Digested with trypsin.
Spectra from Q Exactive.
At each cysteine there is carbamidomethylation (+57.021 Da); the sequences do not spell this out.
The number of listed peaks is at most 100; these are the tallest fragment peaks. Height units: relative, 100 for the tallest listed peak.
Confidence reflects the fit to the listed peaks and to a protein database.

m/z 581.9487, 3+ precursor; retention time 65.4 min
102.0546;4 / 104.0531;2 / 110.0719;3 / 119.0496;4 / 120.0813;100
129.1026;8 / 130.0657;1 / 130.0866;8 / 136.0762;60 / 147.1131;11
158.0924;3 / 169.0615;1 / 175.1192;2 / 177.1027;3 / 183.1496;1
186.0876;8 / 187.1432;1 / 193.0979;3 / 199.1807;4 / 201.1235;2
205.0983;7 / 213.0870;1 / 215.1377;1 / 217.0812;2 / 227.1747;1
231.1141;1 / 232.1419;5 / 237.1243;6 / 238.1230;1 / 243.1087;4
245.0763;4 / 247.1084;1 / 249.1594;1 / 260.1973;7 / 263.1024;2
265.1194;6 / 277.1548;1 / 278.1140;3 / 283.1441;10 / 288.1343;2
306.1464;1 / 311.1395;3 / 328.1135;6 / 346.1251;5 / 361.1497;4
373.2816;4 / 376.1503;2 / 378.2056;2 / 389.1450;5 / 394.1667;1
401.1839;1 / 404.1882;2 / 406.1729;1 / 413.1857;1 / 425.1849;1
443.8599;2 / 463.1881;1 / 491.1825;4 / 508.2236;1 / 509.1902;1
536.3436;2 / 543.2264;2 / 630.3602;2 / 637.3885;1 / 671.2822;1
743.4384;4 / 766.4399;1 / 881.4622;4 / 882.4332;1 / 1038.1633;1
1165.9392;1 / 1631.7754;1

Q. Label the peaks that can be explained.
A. immonium E 102.0546, immonium F 120.0813, y_1-H2O 129.1026, y_1-NH3 130.0866, immonium Y 136.0762, y_1 147.1131, int. NA-CO 158.0924, int. NA 186.0876, y_3++ 187.1432, int. LL-CO 199.1807, int. DE-CO 217.0812, int. LL 227.1747, int. TY-CO 237.1243, int. NAG 243.1087, int. DE 245.0763, int. TY-H2O 247.1084, int. YL-CO 249.1594, y_2 260.1973, int. FD 263.1024, int. TY 265.1194, int. YL 277.1548, int. YN 278.1140, a_2 283.1441, b_2 311.1395, int. DET-H2O 328.1135, int. DET 346.1251, y_3 373.2816, int. TYL 378.2056, int. YNAG 406.1729, b_3 425.1849, int. DETY 509.1902, y_4 536.3436, y_5 637.3885, y_6 766.4399, y_7 881.4622

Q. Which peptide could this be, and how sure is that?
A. FYNAGYFDETYLLK
Estimated confidence: 0.99
Alternative assignments: none close
Probably co-isolated: GFTIILLGDGR, 2+, precursor 581.34. Ions: y_1 175.1192, b_2 205.0983, y_2 232.1419, b_3 306.1464, y_4 404.1882, y_6 630.3602, y_7 743.4384